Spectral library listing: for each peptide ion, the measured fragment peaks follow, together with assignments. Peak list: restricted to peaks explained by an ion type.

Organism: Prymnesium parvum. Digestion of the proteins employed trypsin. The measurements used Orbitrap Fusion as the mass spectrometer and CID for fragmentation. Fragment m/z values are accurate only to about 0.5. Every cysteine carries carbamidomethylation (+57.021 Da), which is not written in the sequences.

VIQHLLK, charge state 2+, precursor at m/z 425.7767
147.12: 7 <y1>
185.20: 46 <a2>
213.16: 21 <b2>
260.15: 8 <y2>
319.74: 3 <y5++>
341.24: 4 <b3>
373.33: 7 <y3>
376.24: 14 <y6++>
416.76: 24 <precursor-H2O++>
478.28: 3 <b4>
510.41: 18 <y4>
591.36: 11 <b5>
620.41: 7 <y5-H2O>
621.44: 11 <y5-NH3>
638.44: 100 <y5>
704.49: 21 <b6>
751.52: 10 <y6>
P(correct): 99%

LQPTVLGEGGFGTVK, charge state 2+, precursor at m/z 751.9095
225.21: 3 <b2-NH3>
242.18: 14 <b2>
521.30: 6 <b5-H2O>
539.27: 8 <b5>
622.35: 9 <y13-H2O++>
624.37: 4 <a6>
631.39: 100 <y13++>
652.39: 15 <b6>
665.44: 7 <y7>
742.92: 22 <precursor-H2O++>
794.46: 12 <y8>
795.36: 4 <y8 iso1>
838.55: 6 <b8>
851.43: 26 <y9>
895.54: 3 <b9>
964.54: 20 <y10>
1063.65: 5 <y11>
1261.70: 98 <y13>
1356.65: 3 <b14>
P(correct): 99%

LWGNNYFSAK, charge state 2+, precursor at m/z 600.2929
272.19: 12 <a2>
300.22: 25 <b2>
305.19: 5 <y3>
357.26: 2 <b3>
452.30: 5 <y4>
471.26: 1 <b4>
543.69: 20 <y9++>
568.25: 1 <b5-NH3>
591.28: 4 <precursor-H2O++>
615.35: 4 <y5>
729.43: 3 <y6>
748.35: 1 <b6>
843.49: 5 <y7>
878.44: 2 <b7-NH3>
895.46: 1 <b7>
900.45: 100 <y8>
1086.53: 3 <y9>
P(correct): 99%

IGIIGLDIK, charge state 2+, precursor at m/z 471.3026
171.12: 10 <b2>
260.21: 27 <y2>
284.20: 41 <b3>
369.32: 25 <a4>
375.20: 10 <y3>
386.22: 18 <y7++>
397.24: 32 <b4>
454.32: 7 <b5>
462.32: 11 <precursor-H2O++>
488.27: 18 <y4>
489.33: 3 <y4 iso1>
545.32: 100 <y5>
567.38: 6 <b6>
658.50: 85 <y6>
682.46: 26 <b7>
771.54: 25 <y7>
795.57: 4 <b8>
828.54: 30 <y8>
P(correct): 99%